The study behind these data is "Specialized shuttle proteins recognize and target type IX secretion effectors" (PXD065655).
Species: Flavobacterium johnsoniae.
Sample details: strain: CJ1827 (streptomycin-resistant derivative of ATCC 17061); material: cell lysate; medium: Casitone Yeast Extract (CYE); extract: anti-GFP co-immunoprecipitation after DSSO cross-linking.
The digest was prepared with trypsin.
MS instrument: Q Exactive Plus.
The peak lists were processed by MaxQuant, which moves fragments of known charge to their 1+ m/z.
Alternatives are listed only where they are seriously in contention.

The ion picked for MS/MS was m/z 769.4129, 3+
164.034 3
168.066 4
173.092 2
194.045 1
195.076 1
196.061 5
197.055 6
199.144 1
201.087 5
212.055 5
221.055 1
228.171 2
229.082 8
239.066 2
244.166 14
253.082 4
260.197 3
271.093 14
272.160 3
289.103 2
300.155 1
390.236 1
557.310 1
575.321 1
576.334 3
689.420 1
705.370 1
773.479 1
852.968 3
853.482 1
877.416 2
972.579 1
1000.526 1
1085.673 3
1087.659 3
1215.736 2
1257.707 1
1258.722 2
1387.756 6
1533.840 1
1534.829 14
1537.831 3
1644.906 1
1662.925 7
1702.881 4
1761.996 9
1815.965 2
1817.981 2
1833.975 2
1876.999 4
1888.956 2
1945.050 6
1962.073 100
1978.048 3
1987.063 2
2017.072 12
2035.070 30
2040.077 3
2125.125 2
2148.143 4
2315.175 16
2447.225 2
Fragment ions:
  390.24 y3 +KDK
  576.33 y5 +SV
  689.42 y6 +I
  1215.74 y11
  1877.00 y17
  1978.05 y18 +T
  2035.07 y19 +G
  2148.14 y20 +L
  272.16 b2 +[+57.0215]-TL
  2017.07 y19-H2O
  244.17 a2
Top hit: [+57.0215]-TLGTGDFENVKDGLLISVKDK
Confidence: very weak
Alternatives: TLGTGD[+57.0215]FENVKDGLLISVKDK [very weak]
Measured neutral mass: 2305.217 Da